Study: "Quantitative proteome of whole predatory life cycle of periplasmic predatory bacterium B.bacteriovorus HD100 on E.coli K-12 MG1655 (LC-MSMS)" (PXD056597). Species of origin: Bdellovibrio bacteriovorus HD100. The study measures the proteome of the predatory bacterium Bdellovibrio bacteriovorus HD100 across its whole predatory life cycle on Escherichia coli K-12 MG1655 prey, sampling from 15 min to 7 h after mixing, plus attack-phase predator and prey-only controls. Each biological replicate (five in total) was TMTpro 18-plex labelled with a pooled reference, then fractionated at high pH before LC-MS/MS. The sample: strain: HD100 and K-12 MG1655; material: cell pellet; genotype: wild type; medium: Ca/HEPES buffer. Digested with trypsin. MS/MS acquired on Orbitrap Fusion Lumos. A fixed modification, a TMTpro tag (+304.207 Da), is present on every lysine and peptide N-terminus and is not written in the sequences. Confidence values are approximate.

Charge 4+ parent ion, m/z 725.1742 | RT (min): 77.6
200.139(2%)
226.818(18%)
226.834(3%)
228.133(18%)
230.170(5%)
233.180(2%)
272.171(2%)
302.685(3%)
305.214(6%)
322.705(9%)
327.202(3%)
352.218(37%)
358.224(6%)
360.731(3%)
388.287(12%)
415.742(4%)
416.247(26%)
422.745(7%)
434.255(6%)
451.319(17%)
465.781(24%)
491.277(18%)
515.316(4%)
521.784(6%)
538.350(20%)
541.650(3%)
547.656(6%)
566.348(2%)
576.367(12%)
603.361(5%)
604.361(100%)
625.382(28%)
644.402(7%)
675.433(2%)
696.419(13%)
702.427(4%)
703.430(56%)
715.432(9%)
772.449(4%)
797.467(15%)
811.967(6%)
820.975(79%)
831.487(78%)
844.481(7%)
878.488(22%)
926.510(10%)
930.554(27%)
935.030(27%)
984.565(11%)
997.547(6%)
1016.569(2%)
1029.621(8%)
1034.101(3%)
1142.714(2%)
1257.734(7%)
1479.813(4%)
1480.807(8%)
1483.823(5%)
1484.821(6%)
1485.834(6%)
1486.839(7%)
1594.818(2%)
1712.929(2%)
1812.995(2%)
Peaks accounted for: 451.319: y1 +K, 538.350: y2 +S, 625.382: y3 +S, 696.419: y4 +A, 797.467: y5 +T, 926.510: y6 +E, 997.547: y7 +A, 715.432: y8^2+ +K, 772.449: y9^2+ +N, 820.975: y10^2+ +P, 547.656: y10^3+, 878.488: y11^2+ +D, 935.030: y12^2+ +L, 984.565: y13^2+ +V, 1034.101: y14^2+ +V, 434.255: b1 +E, 491.277: b2 +G, 604.361: b3 +I, 703.430: b4 +V, 831.487: b5 +Q, 930.554: b6 +V, 1029.621: b7 +V, 1142.714: b8 +L, 1257.734: b9 +D, 811.967: y10-H2O^2+, 576.367: a3, 675.433: a4, 200.139: VQ-CO internal, 228.133: VQ internal, 327.202: VQV internal, 644.402: PNK internal, 844.481: PNKAE internal, 305.214: whole tag
Leading candidate: EGIVQVVLDPNKAETASSK (99%)
PTMs: only the fixed ones | Formula: C109[13C]21H220N26[15N]6O40 | Error: -0.5 ppm | Share of listed intensity explained: 73% | Bond coverage: 18 of 18 | Taxon: Bdellovibrio bacteriovorus